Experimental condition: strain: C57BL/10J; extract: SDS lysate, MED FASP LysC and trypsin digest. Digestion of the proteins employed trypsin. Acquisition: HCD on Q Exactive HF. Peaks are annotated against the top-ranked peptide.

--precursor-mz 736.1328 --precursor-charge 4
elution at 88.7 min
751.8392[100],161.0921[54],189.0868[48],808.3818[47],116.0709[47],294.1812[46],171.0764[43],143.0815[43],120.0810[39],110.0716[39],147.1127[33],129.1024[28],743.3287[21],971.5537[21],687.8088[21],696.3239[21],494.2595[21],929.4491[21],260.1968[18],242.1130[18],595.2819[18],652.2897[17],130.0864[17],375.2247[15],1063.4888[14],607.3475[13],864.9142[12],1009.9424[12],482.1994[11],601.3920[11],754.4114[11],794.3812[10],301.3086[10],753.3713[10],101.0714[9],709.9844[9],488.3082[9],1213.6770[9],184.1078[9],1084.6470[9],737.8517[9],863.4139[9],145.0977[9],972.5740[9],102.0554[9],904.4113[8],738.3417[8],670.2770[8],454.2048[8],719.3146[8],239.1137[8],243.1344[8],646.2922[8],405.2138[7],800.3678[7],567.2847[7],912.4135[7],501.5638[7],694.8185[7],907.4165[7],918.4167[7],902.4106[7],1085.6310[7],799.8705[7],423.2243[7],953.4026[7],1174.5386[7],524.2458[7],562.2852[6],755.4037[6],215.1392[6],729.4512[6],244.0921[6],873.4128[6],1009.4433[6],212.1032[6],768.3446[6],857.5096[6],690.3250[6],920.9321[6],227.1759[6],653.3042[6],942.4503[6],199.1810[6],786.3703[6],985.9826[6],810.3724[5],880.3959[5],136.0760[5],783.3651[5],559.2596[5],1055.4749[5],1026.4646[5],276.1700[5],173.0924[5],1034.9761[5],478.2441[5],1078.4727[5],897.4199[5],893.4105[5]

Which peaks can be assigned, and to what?
147.1127 (y_1 +K); 260.1968 (y_2 +L); 375.2247 (y_3 +D); 488.3082 (y_4 +L); 601.3920 (y_5 +L); 729.4512 (y_6 +Q); 857.5096 (y_7 +Q); 971.5537 (y_8 +N); 1084.6470 (y_9 +L); 1213.6770 (y_10 +E); 607.3475 (y_10++); 212.1032 (b_2 +NP); 559.2596 (b_11++); 652.2897 (b_13++ +AD); 687.8088 (b_14++ +A); 751.8392 (b_15++ +Q); 501.5638 (b_15+++); 808.3818 (b_16++ +I); 929.4491 (b_18++ +LE); 985.9826 (b_19++ +L); 129.1024 (y_1-H2O); 130.0864 (y_1-NH3); 743.3287 (b_15-NH3++); 799.8705 (b_16-NH3++); 920.9321 (b_18-NH3++); 184.1078 (a_2); 101.0714 (Q immonium); 102.0554 (E immonium); 110.0716 (H immonium); 800.3678 (b_16-NH3++ isotope)

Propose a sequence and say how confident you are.
NPPSARNGGHEADAQILELNQQLLDLK, 99%